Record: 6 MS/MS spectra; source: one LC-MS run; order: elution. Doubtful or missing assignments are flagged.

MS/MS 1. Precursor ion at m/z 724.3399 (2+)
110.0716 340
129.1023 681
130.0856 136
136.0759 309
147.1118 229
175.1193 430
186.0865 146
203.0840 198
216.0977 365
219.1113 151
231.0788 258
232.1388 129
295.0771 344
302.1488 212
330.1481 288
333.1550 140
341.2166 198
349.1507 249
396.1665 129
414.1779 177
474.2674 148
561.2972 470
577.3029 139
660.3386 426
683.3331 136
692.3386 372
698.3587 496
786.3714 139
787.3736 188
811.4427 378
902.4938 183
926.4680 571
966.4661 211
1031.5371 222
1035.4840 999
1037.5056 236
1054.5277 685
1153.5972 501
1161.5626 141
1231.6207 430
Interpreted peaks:
* 175.1193 = y1
* 474.2674 = y4
* 561.2972 = y5
* 698.3587 = y6
* 811.4427 = y7
* 926.4680 = y8
* 1054.5277 = y9
* 1153.5972 = y10
* 577.3029 = y10^2+
* 295.0771 = b2
* 1037.5056 = y9-17
* 231.0788 = b2-64
* 330.1481 = b3-64
* 692.3386 = precursor-64^2+
* 110.0716 = H immonium
Peptide: M[Oxidation]M[Oxidation]VQDLHSALDR (99%)
Modified residues: oxidation on M1 and oxidation on M2
Molecular formula: C58H98N18O21S2
Backbone bonds with an ion: 8 of 11

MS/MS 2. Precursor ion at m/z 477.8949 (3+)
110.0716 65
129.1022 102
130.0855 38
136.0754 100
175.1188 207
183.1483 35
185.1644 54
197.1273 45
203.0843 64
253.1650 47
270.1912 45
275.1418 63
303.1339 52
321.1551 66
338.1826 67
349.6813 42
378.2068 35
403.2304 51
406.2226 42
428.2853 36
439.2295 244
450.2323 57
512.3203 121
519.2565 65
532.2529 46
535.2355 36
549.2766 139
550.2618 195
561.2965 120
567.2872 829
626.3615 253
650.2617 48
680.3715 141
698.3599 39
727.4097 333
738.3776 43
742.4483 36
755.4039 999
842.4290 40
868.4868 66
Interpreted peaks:
* 175.1188 = y1
* 403.2304 = y3
* 561.2965 = y5
* 698.3599 = y6
* 349.6813 = y6^2+
* 406.2226 = y7^2+
* 519.2565 = y9-17^2+
* 110.0716 = H immonium
Peptide: M[Oxidation]MVQDLHSALDR (55%) / MM[Oxidation]VQDLHSALDR (35%)
The fragments leave the site open.

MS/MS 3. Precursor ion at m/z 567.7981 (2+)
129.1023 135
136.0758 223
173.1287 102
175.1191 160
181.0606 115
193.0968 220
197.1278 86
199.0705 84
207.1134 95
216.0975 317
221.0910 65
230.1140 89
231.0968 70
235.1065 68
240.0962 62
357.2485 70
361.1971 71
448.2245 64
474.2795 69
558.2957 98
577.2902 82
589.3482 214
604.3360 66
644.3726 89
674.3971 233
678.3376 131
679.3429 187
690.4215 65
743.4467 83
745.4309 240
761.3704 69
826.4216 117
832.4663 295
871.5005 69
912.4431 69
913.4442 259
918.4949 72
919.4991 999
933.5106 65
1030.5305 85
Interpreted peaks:
* 175.1191 = y1
* 361.1971 = y2
* 474.2795 = y3
* 674.3971 = y5
* 745.4309 = y6
* 832.4663 = y7
* 919.4991 = y8
* 216.0975 = b2
* 1030.5305 = y9-17
* 199.0705 = b2-17
Peptide: SQSSASLIWR (99%)
Modified residues: none
Molecular formula: C49H79N15O16
Backbone bonds with an ion: 7 of 9

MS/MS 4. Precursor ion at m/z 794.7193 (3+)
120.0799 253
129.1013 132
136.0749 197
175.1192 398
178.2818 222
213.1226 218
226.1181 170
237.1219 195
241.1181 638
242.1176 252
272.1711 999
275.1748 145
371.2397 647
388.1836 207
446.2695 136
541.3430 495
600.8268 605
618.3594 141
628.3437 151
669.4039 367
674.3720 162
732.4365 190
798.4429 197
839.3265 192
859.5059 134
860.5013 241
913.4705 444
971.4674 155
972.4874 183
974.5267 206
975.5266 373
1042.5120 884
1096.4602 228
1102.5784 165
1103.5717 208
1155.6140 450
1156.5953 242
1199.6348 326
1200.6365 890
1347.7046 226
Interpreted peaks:
* 175.1192 = y1
* 272.1711 = y2
* 371.2397 = y3
* 541.3430 = y5
* 669.4039 = y6
* 798.4429 = y7
* 913.4705 = y8
* 1042.5120 = y9
* 839.3265 = b8-18
* 1096.4602 = b11-18
* 237.1219 = a2
* 136.0749 = Y immonium
Peptide: TYTM[Oxidation]GEASVASLLEDEQGIVPR (90%)
Modified residues: oxidation on M4
Molecular formula: C101H164N26O38S
Backbone bonds with an ion: 8 of 21

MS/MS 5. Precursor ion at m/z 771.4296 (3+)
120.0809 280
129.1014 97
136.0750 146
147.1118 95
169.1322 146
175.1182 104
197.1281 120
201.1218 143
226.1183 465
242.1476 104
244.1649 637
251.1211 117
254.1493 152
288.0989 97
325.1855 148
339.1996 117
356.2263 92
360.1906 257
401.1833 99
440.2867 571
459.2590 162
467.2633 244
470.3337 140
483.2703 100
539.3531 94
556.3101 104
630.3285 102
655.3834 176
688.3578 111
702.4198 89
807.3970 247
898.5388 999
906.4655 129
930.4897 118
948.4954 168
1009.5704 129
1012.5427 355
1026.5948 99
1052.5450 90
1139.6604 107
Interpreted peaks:
* 147.1118 = y1
* 244.1649 = y2
* 440.2867 = y4
* 539.3531 = y5
* 702.4198 = y6
* 898.5388 = y8
* 1026.5948 = y9
* 1139.6604 = y10
* 948.4954 = b9
* 129.1014 = y1-18
* 1009.5704 = y9-17
* 1012.5427 = y18-17^2+
* 254.1493 = b3-18
* 688.3578 = b7-18
* 930.4897 = b9-18
* 169.1322 = PV-28 internal
* 197.1281 = PV internal
* 201.1218 = SL internal
* 226.1183 = PQ internal
* 242.1476 = QI internal
* 325.1855 = QPV internal
* 339.1996 = PQI internal
* 360.1906 = PVY internal
* 459.2590 = PVYV internal
* 467.2633 = PQIQ internal
* 556.3101 = PVYVP internal
* 655.3834 = PVYVPV internal
* 120.0809 = F immonium
* 136.0750 = Y immonium
Peptide: LASLFSSLEPQIQPVYVPVPK (90%)
Modified residues: none
Molecular formula: C110H174N24O30
Backbone bonds with an ion: 9 of 20

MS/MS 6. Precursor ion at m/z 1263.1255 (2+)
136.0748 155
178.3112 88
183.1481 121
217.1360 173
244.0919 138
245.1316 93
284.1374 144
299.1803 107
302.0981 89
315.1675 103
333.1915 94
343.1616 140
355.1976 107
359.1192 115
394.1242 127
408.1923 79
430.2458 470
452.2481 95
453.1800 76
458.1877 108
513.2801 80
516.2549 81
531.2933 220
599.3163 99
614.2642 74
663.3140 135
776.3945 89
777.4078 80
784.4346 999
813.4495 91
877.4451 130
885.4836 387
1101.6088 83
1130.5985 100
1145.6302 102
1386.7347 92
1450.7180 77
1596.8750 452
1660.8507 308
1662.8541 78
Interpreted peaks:
* 333.1915 = y2
* 430.2458 = y3
* 531.2933 = y4
* 784.4346 = y7
* 885.4836 = y8
* 1145.6302 = y10
* 1450.7180 = y13
* 1660.8507 = y15
* 245.1316 = b2
* 408.1923 = b3
* 513.2801 = y4-18
* 1386.7347 = y13-64
* 1596.8750 = y15-64
* 217.1360 = a2
* 244.0919 = DAG internal
* 284.1374 = PW internal
* 302.0981 = DDA internal
* 343.1616 = DAGV internal
* 355.1976 = TPGV internal
* 359.1192 = DDAG internal
* 394.1242 = YDD internal
* 452.2481 = PGVTP internal
* 453.1800 = SAM[Oxidation]F internal
* 663.3140 = PISAM[Oxidation]F internal
* 136.0748 = Y immonium
Peptide: MLYDDAGVPISAM[Oxidation]FITPGVTPWK (90%)
Modified residues: oxidation on M13
Molecular formula: C117H177N25O33S2
Backbone bonds with an ion: 10 of 22

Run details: The peptides come from proteins digested with trypsin. The instrument in this experiment was Orbitrap Fusion Lumos; ions were fragmented by HCD.